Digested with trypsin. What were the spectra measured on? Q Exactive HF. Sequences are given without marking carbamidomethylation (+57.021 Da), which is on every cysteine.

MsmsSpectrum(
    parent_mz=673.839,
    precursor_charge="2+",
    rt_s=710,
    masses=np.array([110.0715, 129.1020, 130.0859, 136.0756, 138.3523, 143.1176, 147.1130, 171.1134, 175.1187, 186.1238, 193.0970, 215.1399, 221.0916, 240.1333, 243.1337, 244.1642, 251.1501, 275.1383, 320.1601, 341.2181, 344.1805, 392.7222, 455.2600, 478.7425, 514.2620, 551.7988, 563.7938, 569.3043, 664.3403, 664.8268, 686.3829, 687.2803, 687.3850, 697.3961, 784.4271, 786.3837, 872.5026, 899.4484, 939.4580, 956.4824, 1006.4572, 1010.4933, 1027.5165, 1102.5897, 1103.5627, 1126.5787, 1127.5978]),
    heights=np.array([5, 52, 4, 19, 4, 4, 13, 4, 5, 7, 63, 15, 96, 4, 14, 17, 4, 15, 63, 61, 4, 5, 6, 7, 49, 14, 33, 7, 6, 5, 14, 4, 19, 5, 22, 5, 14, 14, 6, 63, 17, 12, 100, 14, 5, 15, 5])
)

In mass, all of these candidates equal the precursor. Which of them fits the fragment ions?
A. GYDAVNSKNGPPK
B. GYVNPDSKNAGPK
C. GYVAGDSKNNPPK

C; GYVAGDSKNNPPK. b and y ions matched in the spectrum: 7 for A, 8 for B and 18 for C.

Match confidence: 0.99
Peaks accounted for: y1-H2O+ 129.1020, y1-NH3+ 130.0859, Imm-Y 136.0756, int(VA-CO) 143.1176, y1+ 147.1130, int(VA) 171.1134, a2+ 193.0970, b2+ 221.0916, y2+ 244.1642, b3+ 320.1601, y3+ 341.2181, y7++ 392.7222, y4+ 455.2600, y9++ 478.7425, y10++ 514.2620, y11++ 563.7938, y5+ 569.3043, p-H2O++ 664.8268, y6+ 697.3961, y7+ 784.4271, y8+ 899.4484, y9-NH3+ 939.4580, y9+ 956.4824, b10+ 1006.4572, y10-NH3+ 1010.4933, y10+ 1027.5165, y11+ 1126.5787